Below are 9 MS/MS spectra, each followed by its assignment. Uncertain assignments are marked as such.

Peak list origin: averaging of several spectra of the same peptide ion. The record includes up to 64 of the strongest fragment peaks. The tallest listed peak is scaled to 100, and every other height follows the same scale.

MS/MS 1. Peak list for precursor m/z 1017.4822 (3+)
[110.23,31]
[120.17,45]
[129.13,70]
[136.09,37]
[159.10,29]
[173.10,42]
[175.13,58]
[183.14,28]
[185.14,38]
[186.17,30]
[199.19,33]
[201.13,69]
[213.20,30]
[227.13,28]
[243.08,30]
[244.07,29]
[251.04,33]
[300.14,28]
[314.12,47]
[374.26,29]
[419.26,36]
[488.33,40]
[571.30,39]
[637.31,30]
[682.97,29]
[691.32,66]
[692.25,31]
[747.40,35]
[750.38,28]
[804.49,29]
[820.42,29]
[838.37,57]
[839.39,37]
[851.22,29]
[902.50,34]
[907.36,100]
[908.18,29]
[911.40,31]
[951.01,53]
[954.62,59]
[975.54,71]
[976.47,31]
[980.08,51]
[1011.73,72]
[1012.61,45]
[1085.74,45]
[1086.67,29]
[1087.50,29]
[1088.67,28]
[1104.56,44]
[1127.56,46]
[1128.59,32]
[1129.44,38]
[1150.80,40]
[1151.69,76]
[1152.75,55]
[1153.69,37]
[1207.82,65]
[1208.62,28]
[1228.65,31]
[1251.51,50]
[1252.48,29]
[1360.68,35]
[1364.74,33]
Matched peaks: 175.13 -> y1; 374.26 -> y3; 691.32 -> y6; 838.37 -> y7; 975.54 -> y8; 488.33 -> y8^2; 1104.56 -> y9; 1251.51 -> y10; 1364.74 -> y11; 682.97 -> y11^2; 804.49 -> y13^2; 954.62 -> y16^2; 1085.74 -> y18^2; 1207.82 -> y20^2; 851.22 -> y21^3; 907.36 -> y23^3; 951.01 -> y24^3; 980.08 -> y25^3; 201.13 -> b2; 637.31 -> b6; 750.38 -> b7; 820.42 -> y7-18; 183.14 -> b2-18; 314.12 -> b3-18; 173.10 -> a2; 110.23 -> imm. H; 120.17 -> imm. F; 692.25 -> y6 13C; 839.39 -> y7 13C; 976.47 -> y8 13C; 1252.48 -> y10 13C
Peptide call: ISMPAHLMFDGQDDKLFEHFSMVAQR
Chance of being right: 99%

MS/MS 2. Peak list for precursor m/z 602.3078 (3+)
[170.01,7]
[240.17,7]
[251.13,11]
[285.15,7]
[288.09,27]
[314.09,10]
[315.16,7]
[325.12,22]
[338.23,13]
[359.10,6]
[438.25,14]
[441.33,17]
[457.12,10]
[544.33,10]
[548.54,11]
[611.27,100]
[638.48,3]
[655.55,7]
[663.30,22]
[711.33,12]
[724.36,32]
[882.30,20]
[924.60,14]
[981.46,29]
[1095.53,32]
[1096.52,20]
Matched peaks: 611.27 -> y5; 724.36 -> y6; 924.60 -> y8; 981.46 -> y9; 1095.53 -> y10; 548.54 -> y10^2; 655.55 -> y12^2; 441.33 -> b8^2; 544.33 -> b15^3; 457.12 -> y4-17; 1096.52 -> y10 13C
Peptide call: HWTADVNGISLHVAER
Chance of being right: 90%

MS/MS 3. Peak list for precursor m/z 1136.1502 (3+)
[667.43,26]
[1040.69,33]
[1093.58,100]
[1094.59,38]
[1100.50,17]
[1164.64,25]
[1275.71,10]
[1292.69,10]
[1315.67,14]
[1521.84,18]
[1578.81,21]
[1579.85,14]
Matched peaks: 667.43 -> y5; 1093.58 -> y9; 1164.64 -> y10; 1292.69 -> y11; 1521.84 -> y14; 1578.81 -> y15; 1100.50 -> b12; 1315.67 -> b14; 1275.71 -> y11-17; 1094.59 -> y9 13C; 1579.85 -> y15 13C
Peptide call: IGQHM[Oxidation]SGGGSGDSQSGSGPQGGGDQAPEAEYEEVK
Chance of being right: 60%
Runners-up: other, 40%

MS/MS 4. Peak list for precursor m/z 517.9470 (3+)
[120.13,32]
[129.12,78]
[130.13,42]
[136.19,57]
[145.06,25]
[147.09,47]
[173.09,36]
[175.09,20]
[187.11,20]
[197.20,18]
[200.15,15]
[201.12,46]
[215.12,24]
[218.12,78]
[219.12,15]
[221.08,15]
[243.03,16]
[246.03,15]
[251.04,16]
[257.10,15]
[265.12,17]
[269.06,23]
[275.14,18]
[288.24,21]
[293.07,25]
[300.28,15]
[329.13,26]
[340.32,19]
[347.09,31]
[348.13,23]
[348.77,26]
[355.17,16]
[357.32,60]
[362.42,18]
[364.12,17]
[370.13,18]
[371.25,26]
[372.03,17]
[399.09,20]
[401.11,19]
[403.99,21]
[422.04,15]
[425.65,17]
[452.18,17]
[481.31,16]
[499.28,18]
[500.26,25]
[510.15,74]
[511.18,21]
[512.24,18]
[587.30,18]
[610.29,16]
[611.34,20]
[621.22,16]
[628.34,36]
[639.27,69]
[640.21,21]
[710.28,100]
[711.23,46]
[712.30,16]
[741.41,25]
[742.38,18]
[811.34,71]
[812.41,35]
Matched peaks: 147.09 -> y1; 218.12 -> y2; 347.09 -> y3; 510.15 -> y4; 639.27 -> y5; 710.28 -> y6; 811.34 -> y7; 257.10 -> b2; 499.28 -> b4; 628.34 -> b5; 741.41 -> b6; 371.25 -> b6^2; 200.15 -> y2-18; 329.13 -> y3-18; 621.22 -> y5-18; 481.31 -> b4-18; 610.29 -> b5-18; 611.34 -> b5-17; 129.12 -> b2^2 or y1-18; 136.19 -> imm. Y; 511.18 -> y4 13C; 640.21 -> y5 13C; 711.23 -> y6 13C; 812.41 -> y7 13C
Peptide call: KKIEELTAEYEAK
Chance of being right: 99%

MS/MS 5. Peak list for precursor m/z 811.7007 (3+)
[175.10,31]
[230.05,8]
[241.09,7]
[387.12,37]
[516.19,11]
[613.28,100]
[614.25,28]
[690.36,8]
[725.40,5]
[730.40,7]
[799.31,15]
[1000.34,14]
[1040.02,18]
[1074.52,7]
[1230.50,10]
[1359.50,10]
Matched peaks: 175.10 -> y1; 387.12 -> y3; 516.19 -> y4; 613.28 -> y5; 799.31 -> y6; 1000.34 -> y8; 1230.50 -> y10; 1359.50 -> y11; 1040.02 -> y17^2; 1074.52 -> b9; 730.40 -> y18-18^3; 614.25 -> y5 13C
Peptide call: IIQESDIM[Oxidation]KEDDSNWPEPDR
Chance of being right: 90%

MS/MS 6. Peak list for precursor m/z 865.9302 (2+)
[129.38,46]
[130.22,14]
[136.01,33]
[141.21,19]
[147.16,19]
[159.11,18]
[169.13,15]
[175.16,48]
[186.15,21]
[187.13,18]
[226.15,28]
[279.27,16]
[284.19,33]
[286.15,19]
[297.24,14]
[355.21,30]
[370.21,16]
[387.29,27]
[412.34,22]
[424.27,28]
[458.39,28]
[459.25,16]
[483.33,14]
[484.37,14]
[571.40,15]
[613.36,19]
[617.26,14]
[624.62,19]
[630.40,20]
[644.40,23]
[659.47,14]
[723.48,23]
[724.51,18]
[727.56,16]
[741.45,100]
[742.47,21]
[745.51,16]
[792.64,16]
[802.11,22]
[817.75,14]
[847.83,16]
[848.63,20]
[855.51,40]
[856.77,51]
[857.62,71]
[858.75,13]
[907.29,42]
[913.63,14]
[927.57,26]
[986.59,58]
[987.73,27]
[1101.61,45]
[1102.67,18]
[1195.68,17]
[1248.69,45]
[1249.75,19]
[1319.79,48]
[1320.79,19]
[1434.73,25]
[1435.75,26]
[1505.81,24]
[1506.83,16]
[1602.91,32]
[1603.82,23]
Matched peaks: 175.16 -> y1; 387.29 -> y3; 458.39 -> y4; 571.40 -> y5; 741.45 -> y7; 855.51 -> y9; 986.59 -> y10; 1101.61 -> y11; 1248.69 -> y12; 1319.79 -> y13; 1434.73 -> y14; 1505.81 -> y15; 1602.91 -> y16; 802.11 -> y16^2; 226.15 -> b2; 297.24 -> b3; 412.34 -> b4; 483.33 -> b5; 630.40 -> b6; 745.51 -> b7; 370.21 -> y3-17; 723.48 -> y7-18; 279.27 -> b3-18; 613.36 -> b6-17; 727.56 -> b7-18; 856.77 -> p-18^2; 742.47 -> y7 13C; 987.73 -> y10 13C; 1102.67 -> y11 13C; 1249.75 -> y12 13C; 1320.79 -> y13 13C; 1435.75 -> y14 13C; 1506.83 -> y15 13C; 1603.82 -> y16 13C
Peptide call: KPADAFDMGGGLIAPDR
Chance of being right: 99%

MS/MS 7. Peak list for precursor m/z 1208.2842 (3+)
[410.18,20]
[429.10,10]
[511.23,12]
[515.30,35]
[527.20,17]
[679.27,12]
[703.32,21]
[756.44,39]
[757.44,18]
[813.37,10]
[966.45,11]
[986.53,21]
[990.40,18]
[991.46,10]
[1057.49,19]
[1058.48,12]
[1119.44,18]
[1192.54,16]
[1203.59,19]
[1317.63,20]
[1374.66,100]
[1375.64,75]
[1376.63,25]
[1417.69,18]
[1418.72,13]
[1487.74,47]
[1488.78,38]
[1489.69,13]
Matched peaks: 515.30 -> y4; 756.44 -> y6; 986.53 -> y8; 1317.63 -> y11; 1374.66 -> y12; 1487.74 -> y13; 703.32 -> b7; 1057.49 -> b10; 813.37 -> b8-18; 757.44 -> y6 13C; 1058.48 -> b10 13C; 1375.64 -> y12 13C; 1488.78 -> y13 13C
Peptide call: GDSQLMAQLLQNDPQLAQAILGDDTTELQNILR
Chance of being right: 90%

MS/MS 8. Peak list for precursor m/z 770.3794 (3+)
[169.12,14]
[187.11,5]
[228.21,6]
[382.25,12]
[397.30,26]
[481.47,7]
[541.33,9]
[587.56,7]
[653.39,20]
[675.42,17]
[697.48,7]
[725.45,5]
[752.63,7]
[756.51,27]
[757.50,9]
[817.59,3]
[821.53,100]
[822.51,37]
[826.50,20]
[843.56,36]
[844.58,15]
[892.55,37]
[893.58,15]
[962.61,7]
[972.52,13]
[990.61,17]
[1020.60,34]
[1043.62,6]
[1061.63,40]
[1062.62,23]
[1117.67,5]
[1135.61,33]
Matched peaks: 653.39 -> y5; 821.53 -> y7; 892.55 -> y8; 1020.60 -> y10; 1135.61 -> y11; 756.51 -> b6; 843.56 -> b7; 990.61 -> b8; 1061.63 -> b9; 1117.67 -> y11-18; 382.25 -> b3-18; 826.50 -> b7-17; 972.52 -> b8-18; 1043.62 -> b9-18; 962.61 -> a8; 757.50 -> b6 13C; 822.51 -> y7 13C; 844.58 -> b7 13C; 893.58 -> y8 13C; 1062.62 -> b9 13C
Peptide call: HYVLGWSFALDGAAPALDYDK
Chance of being right: 90%

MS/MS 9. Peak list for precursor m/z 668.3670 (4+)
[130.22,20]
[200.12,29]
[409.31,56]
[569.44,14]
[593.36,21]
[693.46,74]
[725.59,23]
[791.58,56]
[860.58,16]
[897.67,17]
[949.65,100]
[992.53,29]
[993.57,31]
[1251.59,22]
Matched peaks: 409.31 -> y3; 791.58 -> y7; 949.65 -> y9; 860.58 -> y8-18
Peptide call: IILDDSEVILHSADSIASVGILHPR
Chance of being right: 60%
Runners-up: other, 40%

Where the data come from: The sample is from Zea mays. Peptides were fragmented with HCD. Fragment m/z values are accurate only to about 0.5.